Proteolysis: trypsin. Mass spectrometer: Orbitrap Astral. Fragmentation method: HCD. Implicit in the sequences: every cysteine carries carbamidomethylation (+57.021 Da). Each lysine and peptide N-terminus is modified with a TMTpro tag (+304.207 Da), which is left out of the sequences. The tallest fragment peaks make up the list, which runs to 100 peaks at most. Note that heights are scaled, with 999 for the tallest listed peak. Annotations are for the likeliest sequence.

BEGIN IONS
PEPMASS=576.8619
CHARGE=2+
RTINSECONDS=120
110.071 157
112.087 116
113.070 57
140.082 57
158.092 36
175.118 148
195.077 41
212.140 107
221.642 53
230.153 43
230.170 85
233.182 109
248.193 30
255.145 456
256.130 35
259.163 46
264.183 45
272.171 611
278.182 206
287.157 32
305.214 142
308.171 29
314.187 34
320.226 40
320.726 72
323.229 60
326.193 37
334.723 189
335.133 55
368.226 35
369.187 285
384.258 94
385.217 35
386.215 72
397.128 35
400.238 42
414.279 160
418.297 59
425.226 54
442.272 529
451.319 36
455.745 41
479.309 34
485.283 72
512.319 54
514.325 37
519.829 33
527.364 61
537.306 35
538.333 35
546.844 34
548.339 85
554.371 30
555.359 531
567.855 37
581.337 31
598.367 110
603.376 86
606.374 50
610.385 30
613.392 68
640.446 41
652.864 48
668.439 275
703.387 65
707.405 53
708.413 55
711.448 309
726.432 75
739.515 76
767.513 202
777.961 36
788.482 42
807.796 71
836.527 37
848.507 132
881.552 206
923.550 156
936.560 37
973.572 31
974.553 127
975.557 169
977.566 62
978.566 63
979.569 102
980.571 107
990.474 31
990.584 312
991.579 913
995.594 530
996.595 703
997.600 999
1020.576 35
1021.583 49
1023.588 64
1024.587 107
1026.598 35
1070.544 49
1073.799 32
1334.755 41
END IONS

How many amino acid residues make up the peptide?
Residues: 7.

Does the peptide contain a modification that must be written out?
Nope.

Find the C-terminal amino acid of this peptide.
Arginine (R).

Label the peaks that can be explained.
175.118  y1
272.171  y2
386.215  y3
485.283  y4
598.367  y5
711.448  y6
442.272  b1
555.359  b2
668.439  b3
767.513  b4
384.258  b4++
881.552  b5
158.092  y1-NH3
255.145  y2-NH3
369.187  y3-NH3
581.337  y5-NH3
414.279  a1
527.364  a2
640.446  a3
739.515  a4
567.855  precursor-H2O++
110.071  imm(H)
112.087  imm(R-NH3)
305.214  tag ion

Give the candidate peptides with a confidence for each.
{"HLLVNPR": 0.99}